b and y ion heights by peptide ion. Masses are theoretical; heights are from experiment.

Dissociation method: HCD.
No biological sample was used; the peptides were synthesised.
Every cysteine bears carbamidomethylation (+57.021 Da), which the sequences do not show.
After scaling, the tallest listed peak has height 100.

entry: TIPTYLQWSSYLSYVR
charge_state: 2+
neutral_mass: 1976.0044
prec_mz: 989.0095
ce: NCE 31
mass: [175.119, 215.139, 274.187, 312.192, 437.251, 524.283, 576.303, 637.367, 800.430, 881.944, 887.462, 938.486, 974.494, 1160.573, 1288.632, 1401.716, 1564.779, 1665.827, 1762.880]
relInt: [17, 13, 6, 4, 11, 23, 2, 16, 14, 36, 31, 2, 84, 100, 72, 35, 14, 6, 13]
label: ["y1", "b2", "y2", "b3", "y3", "y4", "b5", "y5", "y6", "y14++", "y7", "y15++", "y8", "y9", "y10", "y11", "y12", "y13", "y14"]

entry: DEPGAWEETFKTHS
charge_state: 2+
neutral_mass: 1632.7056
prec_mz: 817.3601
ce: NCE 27
mass: [243.109, 245.077, 344.156, 399.151, 470.188, 472.251, 582.770, 618.288, 619.320, 646.799, 656.267, 695.325, 720.367, 759.847, 764.839, 785.310, 849.410, 978.453, 1164.532, 1235.569, 1292.591, 1389.643, 1391.611]
relInt: [5, 6, 3, 3, 6, 3, 1, 3, 3, 2, 2, 100, 3, 3, 4, 1, 5, 8, 9, 1, 1, 2, 1]
label: ["y2", "b2", "y3", "b4", "b5", "y4", "y9++", "y10++", "y5", "y11++", "b6", "y12++", "y6", "y13++", "b13++", "b7", "y7", "y8", "y9", "y10", "y11", "y12", "b12"]

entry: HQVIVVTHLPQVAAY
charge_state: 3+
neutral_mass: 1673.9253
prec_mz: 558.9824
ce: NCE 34
mass: [182.081, 239.642, 253.118, 266.125, 324.155, 365.193, 389.235, 423.224, 457.764, 478.277, 514.306, 562.832, 577.346, 626.862, 676.396, 711.914, 747.433, 777.462, 914.521, 1027.605]
relInt: [100, 1, 28, 26, 2, 11, 2, 2, 25, 11, 28, 7, 9, 69, 35, 12, 2, 9, 6, 21]
label: ["y1", "b4++", "y2", "b2", "y3", "b3", "b7++", "y4", "b8++", "b4", "b9++", "b10++", "b5", "b11++", "b12++", "b13++", "b14++", "b7", "b8", "b9"]

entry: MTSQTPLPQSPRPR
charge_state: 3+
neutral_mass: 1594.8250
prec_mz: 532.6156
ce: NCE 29
mass: [233.095, 419.238, 475.780, 524.307, 549.234, 574.830, 638.860, 682.376, 732.900, 837.469, 1047.606]
relInt: [13, 27, 5, 100, 2, 41, 13, 68, 22, 5, 2]
label: ["b2", "y7++", "y8++", "y9++", "b5", "y10++", "y11++", "y12++", "y13++", "y7", "y9"]

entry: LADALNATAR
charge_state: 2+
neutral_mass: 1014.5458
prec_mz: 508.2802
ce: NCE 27
mass: [175.119, 185.128, 246.156, 300.155, 323.188, 347.204, 358.706, 371.193, 416.220, 418.241, 451.738, 484.277, 532.284, 598.320, 645.368, 669.357, 716.405, 770.404, 831.432, 902.469]
relInt: [3, 37, 3, 30, 2, 9, 1, 18, 2, 15, 2, 6, 57, 1, 40, 1, 27, 1, 100, 30]
label: ["y1", "b2", "y2", "b3", "y6++", "y3", "y7++", "b4", "y8++", "y4", "y9++", "b5", "y5", "b6", "y6", "b7", "y7", "b8", "y8", "y9"]

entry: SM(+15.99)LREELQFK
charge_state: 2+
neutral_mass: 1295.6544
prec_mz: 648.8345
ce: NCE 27
mass: [147.113, 235.075, 294.181, 381.676, 422.240, 438.218, 502.247, 504.260, 531.801, 535.324, 575.782, 633.302, 664.366, 762.345, 793.409, 875.429, 1003.488, 1062.594, 1150.556]
relInt: [55, 9, 100, 4, 12, 9, 31, 5, 5, 22, 10, 9, 6, 35, 5, 38, 100, 4, 44]
label: ["y1", "b2", "y2", "b6++", "y3", "b7++", "b8++", "b4", "y8++", "y4", "b9++", "b5", "y5", "b6", "y6", "b7", "b8", "y8", "b9"]